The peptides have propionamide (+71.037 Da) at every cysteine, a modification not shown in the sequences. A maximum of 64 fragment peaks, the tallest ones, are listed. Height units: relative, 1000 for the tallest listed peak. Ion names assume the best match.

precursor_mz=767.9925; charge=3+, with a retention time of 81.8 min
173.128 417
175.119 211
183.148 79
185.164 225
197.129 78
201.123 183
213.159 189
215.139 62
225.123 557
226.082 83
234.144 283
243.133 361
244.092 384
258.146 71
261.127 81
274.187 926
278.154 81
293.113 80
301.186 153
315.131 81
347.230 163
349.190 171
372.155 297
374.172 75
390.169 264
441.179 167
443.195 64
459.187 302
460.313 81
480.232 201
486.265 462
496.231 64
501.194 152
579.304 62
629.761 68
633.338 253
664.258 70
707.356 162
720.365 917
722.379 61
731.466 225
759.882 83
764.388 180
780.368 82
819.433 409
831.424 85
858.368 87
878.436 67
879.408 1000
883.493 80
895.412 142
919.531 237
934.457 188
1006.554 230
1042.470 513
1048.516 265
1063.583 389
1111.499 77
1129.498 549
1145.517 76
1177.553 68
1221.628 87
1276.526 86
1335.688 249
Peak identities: 175.119 is y_1 +R | 274.187 is y_2 +V | 486.265 is y_4 +PD | 633.338 is y_5 +F | 720.365 is y_6 +S | 819.433 is y_7 +V | 934.457 is y_8 +D | 1048.516 is y_9 +N | 1177.553 is y_10 +E | 244.092 is b_2 +DQ | 315.131 is b_3 +A | 372.155 is b_4 +G | 501.194 is b_5 +E | 664.258 is b_6 +Y | 226.082 is b_2-H2O
Candidate sequences:
#1 DQAGEYECSAENDVSFPDVR	0.99
Modifications: only the fixed ones; Mass error: +2.8 ppm; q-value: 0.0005; Organism: Homo sapiens; Precursor neutral mass: 2300.956 Da; Stretches of unproven order: D1-Q2, E7-A10, P17-D18

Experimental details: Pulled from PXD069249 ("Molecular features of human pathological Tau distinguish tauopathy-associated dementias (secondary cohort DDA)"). This one is from Homo sapiens. Brain homogenised, sarkosyl-insoluble fraction isolated, FASP digestion with trypsin, C18 desalting; nanoLC (120 min gradient, C18) on Q Exactive, label-free DDA with HCD. Recorded for this sample: material: brain tissue, Brodmann area 39; extract: sarkosyl-insoluble fraction; clinical group: progressive supranuclear palsy. The peptides result from digestion with trypsin. Spectra were recorded on Q Exactive HF using HCD fragmentation.